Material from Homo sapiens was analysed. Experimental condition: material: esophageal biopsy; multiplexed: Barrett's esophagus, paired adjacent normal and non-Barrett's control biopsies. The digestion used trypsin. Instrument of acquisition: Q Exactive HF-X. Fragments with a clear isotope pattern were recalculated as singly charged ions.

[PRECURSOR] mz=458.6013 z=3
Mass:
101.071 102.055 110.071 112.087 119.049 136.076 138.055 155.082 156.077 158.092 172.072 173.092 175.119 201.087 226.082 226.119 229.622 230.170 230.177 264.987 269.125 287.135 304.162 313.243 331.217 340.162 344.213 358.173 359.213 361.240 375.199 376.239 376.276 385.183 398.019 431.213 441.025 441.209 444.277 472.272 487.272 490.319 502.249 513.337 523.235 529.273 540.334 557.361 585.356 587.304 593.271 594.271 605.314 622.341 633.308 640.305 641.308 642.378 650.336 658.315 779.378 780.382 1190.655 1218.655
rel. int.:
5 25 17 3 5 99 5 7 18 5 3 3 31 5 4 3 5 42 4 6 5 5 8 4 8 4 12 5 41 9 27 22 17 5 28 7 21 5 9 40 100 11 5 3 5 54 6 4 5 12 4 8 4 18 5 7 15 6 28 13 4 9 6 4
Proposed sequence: (tmt)-NQIGNQNK(tmt)
Assignment confidence: 0.90
PTMs: a TMT 6/10/11-plex tag on the N-terminus and a TMT 6/10/11-plex tag on K8 | Molecular formula: C52[13C]8H102N16[15N]2O18 | Monoisotopic mass: 1372.7829 Da | Error: -0.6 ppm | Intensity explained: 16%
Fragment annotation: 230.170 whole tag, 472.272 b2, 376.276 y1, 344.213 b1, 490.319 y2, 444.277 a2, 642.378 b4, 585.356 b3, 101.071 imm(Q), 557.361 a3